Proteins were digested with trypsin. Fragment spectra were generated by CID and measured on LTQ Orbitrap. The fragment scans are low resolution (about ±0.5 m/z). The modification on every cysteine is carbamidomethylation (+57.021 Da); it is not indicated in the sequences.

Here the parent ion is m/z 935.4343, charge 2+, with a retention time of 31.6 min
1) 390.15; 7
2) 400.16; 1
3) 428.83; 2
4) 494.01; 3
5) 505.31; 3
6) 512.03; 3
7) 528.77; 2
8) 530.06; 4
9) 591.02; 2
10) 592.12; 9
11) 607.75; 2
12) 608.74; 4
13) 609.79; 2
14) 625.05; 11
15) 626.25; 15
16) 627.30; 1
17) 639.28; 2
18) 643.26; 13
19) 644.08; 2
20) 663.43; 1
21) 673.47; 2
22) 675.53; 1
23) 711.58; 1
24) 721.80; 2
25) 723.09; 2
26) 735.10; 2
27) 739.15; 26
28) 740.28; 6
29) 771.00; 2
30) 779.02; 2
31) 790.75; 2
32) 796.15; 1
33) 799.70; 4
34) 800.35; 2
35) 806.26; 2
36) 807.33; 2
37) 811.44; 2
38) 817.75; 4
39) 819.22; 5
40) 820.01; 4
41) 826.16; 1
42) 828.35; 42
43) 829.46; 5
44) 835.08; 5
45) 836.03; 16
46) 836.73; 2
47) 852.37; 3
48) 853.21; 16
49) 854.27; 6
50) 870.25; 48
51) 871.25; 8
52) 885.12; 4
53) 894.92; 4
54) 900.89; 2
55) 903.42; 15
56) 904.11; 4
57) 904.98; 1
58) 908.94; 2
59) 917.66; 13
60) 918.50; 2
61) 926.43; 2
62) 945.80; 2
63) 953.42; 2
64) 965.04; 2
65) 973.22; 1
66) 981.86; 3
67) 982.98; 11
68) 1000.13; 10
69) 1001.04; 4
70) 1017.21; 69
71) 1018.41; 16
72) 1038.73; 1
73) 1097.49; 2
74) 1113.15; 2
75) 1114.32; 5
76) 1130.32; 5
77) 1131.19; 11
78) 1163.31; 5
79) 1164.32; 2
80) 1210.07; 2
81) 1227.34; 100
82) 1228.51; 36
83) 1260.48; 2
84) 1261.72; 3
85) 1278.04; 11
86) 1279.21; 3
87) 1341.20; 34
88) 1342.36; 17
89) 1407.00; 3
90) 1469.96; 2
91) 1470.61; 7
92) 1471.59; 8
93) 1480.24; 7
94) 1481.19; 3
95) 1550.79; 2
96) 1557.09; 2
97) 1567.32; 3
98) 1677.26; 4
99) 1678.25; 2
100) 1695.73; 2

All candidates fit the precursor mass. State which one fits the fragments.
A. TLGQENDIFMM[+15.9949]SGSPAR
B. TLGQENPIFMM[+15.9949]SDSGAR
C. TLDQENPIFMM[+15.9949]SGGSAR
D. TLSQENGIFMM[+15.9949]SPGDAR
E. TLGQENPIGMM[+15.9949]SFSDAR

B, i.e. TLGQENPIFMM[+15.9949]SDSGAR. Per candidate, the matched b and y ions number 14 for A, 22 for B, 6 for C, 4 for D and 15 for E.

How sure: confident
Fragment matches: y11 1227.34; y9 1017.21; y8 870.25; y15++ 828.35; y11 isotope 1228.51; y12 1341.20; y7 739.15; y12 isotope 1342.36; b8 853.21; b8-NH3 836.03; y9 isotope 1018.41; b6-NH3 626.25; b6 643.26; b10 1131.19; b6-H2O 625.05; b9 or y9-NH3 1000.13; y6 592.12; y8 isotope 871.25; y4 390.15; y13 1470.61; b8 isotope 854.27; y10 1130.32; b10-NH3 1114.32; y14++ 799.70; b5-NH3 512.03; b14 1567.32; b16 1695.73; b6 isotope 644.08; b6-NH3 isotope 627.30